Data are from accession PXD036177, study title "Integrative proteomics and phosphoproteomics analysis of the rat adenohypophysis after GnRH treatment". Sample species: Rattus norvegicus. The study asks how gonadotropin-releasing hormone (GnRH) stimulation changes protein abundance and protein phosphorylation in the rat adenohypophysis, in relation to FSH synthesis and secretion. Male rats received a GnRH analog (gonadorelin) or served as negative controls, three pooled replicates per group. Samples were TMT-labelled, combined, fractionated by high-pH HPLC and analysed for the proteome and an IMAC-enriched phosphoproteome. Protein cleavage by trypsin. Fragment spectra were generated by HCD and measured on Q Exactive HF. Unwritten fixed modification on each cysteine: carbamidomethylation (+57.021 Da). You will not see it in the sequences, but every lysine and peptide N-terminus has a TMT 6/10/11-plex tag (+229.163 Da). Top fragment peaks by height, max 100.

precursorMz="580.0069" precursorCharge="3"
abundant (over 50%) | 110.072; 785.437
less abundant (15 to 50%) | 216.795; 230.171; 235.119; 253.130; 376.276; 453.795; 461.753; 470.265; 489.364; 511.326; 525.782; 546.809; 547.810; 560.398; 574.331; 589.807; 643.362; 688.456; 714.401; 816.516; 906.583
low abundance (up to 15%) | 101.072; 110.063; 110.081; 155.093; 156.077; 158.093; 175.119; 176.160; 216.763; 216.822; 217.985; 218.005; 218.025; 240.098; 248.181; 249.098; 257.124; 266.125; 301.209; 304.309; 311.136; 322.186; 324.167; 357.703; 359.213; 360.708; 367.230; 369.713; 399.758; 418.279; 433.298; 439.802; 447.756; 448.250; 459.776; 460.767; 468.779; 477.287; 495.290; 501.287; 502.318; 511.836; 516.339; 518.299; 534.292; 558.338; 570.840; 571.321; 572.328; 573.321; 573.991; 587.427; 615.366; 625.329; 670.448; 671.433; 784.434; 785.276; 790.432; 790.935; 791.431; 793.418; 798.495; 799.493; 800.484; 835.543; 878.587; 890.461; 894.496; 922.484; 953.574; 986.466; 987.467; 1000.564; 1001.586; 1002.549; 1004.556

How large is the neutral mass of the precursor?
The value is 1736.999 Da, the product of (m/z − 1.00728) and 3.

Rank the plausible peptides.
EAAAAAAHQQALK (99%)

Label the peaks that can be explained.
101.072 -> imm Q; 110.072 -> imm H; 230.171 -> whole tag; 257.124 -> internal QQ; 266.125 -> internal HQ; 359.213 -> b1; 376.276 -> y1; 461.753 -> b8++; 468.779 -> y6-NH3++; 477.287 -> y6++; 489.364 -> y2; 501.287 -> b3; 525.782 -> b9++; 560.398 -> y3; 572.328 -> b4; 574.331 -> prec-NH3+++; 589.807 -> b10++; 615.366 -> a5; 625.329 -> b11++; 643.362 -> b5; 670.448 -> y4-H2O; 671.433 -> y4-NH3; 688.456 -> y4; 714.401 -> b6; 785.437 -> b7; 799.493 -> y5-NH3; 816.516 -> y5; 953.574 -> y6

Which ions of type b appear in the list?
b1, b3, b4, b5, b6, b7, b8, b9, b10 and b11.